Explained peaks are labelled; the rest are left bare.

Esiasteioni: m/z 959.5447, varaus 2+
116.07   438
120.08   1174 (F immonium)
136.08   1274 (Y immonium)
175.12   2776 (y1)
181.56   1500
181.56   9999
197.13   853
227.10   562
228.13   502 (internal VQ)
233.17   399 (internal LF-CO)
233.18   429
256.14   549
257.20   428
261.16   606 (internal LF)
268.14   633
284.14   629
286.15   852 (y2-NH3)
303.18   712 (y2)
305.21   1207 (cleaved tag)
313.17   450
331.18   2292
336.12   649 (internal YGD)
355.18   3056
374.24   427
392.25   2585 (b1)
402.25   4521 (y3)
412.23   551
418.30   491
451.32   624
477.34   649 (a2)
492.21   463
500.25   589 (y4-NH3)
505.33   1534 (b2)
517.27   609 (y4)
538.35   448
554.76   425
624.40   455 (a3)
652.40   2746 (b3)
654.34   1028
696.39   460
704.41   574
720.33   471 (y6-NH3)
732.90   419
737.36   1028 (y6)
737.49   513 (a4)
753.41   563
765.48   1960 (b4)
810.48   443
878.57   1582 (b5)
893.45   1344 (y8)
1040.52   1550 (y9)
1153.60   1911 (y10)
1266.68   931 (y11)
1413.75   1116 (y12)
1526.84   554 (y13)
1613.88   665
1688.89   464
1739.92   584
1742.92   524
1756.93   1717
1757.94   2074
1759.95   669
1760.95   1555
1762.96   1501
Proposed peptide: (tmtpro)-SLFILFGVYGDVQR (confidence 99%)
Chemical formula: C85[13C]7H141N19[15N]2O23
Precursor mass error: +3.3 ppm
Matched intensity: 49%
Protein match: Polypyrimidine tract-binding protein 1 (PTBP1, P26599)
Protein positions: 379-392
Observed mass: 1917.075 Da
Order taken from the database: G7-V8, Y9-G10

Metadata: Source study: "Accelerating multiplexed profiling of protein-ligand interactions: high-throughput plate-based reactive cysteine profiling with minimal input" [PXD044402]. Species of origin: Homo sapiens. Protein cleavage by trypsin. Which instrument and fragmentation? Orbitrap Eclipse and HCD.